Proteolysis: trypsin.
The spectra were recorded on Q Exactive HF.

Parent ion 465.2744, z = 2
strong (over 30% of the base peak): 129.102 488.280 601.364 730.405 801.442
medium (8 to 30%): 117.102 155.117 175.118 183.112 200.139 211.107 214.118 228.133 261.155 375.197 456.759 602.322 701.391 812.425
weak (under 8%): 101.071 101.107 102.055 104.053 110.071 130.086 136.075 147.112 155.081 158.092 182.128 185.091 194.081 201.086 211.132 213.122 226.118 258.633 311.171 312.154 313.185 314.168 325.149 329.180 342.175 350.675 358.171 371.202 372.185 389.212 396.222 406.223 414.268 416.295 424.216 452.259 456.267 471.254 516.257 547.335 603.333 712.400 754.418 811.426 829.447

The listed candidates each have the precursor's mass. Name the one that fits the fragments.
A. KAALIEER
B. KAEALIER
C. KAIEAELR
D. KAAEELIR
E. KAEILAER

E - KAEILAER. Ion types: b and y; matched: 4 for A, 6 for B, 5 for C, 4 for D and 8 for E.

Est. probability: 99%
Fragment matches: y7+ at 801.44 | y6+ at 730.41 | y4+ at 488.28 | y5+ at 601.36 | y1+ at 175.12 | parent-NH3++ at 456.76 | b2+ at 200.14 | b2-NH3+ at 183.11 | y3+ at 375.20 | Imm-E at 102.06 | a1+ at 101.11 | b3-NH3+ at 312.15 | y6-H2O+ at 712.40 | b2-H2O+ at 182.13 | b3+ at 329.18 | int AEI at 314.17 | b3-H2O+ at 311.17 | y3-NH3+ at 358.17 | y1-NH3+ at 158.09 | int AE at 201.09 | parent-H2O++ at 456.27 | y4-NH3+ at 471.25 | b4-NH3++ at 213.12